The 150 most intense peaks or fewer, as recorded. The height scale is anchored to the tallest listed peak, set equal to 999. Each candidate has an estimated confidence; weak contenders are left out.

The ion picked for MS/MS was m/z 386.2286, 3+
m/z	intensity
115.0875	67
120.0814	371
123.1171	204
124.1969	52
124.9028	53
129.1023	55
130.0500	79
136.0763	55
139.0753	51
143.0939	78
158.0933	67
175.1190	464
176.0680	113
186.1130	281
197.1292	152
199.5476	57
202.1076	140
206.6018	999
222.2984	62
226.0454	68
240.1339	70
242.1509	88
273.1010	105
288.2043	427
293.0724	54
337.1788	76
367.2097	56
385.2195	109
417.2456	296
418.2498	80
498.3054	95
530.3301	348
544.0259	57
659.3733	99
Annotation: y1-17 = 158.0933, y1 = 175.1190, y2 = 288.2043, b3-18 = 367.2097, y3 = 417.2456, y3 M+1 = 418.2498, b4 = 498.3054, y5 = 659.3733
Leading candidate: RIDLIEEIR [95%]
PTMs: none
Molecular formula: C50H89N15O16
Precursor mass error: +2.4 ppm
Explained intensity: 29%
From protein: Signal recognition particle receptor FtsY (ftsY, Q8U051)
Location: 110-118
Taxon: Pyrococcus furiosus
Observed mass: 1155.664 Da
Stretches of unproven order: R1-L4, I5-E6

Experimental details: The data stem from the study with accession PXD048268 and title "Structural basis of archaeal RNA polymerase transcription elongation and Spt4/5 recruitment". This sample is of Pyrococcus furiosus origin. Recorded for this sample: material: His-tag affinity eluate from cell lysate; genotype: His-tagged rpoD (RNA polymerase subunit D); treatment: pulldown bait: His-tagged RNA polymerase; time: 12 hours growth; medium: half-strength SME with yeast extract, peptone, pyruvate; setting: 95 °C, anaerobic. The protein sample was treated with trypsin for digestion. Data acquired on Q Exactive HF.